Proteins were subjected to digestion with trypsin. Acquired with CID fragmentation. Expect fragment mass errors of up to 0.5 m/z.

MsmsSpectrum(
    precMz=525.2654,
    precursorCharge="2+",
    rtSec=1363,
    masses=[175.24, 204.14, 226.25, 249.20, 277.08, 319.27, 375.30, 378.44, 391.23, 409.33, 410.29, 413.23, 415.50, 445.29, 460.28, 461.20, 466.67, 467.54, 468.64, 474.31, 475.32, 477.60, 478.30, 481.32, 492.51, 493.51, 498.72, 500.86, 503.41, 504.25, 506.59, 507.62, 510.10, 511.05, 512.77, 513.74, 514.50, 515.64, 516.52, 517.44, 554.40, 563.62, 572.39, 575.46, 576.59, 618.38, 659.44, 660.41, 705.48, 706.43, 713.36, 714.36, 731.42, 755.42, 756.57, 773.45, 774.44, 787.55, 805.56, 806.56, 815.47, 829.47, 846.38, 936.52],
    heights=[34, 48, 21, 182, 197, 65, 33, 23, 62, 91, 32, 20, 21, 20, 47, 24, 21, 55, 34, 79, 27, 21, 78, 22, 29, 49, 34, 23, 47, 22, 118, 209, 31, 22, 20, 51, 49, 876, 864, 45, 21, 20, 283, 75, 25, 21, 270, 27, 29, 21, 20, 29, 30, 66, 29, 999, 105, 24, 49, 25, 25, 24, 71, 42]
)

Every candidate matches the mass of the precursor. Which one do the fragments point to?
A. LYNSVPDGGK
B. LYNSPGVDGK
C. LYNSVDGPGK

B. For the b and y ions, the match counts are 10 for A, 14 for B and 10 for C.

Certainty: secure
Annotated peaks:
mz,ion
204.14,y(2)
249.20,a(2)
277.08,b(2)
319.27,y(3)
391.23,b(3)
460.28,b(4)-H2O
478.30,b(4)
554.40,y(6)-H2O
572.39,y(6)
575.46,b(5)
576.59,b(5) 13C
659.44,y(7)
660.41,y(7) 13C
713.36,b(7)-H2O
714.36,b(7)-NH3
731.42,b(7)
755.42,y(8)-H2O
756.57,y(8)-H2O 13C
773.45,y(8)
774.44,y(8) 13C
829.47,b(8)-NH3
846.38,b(8)
936.52,y(9)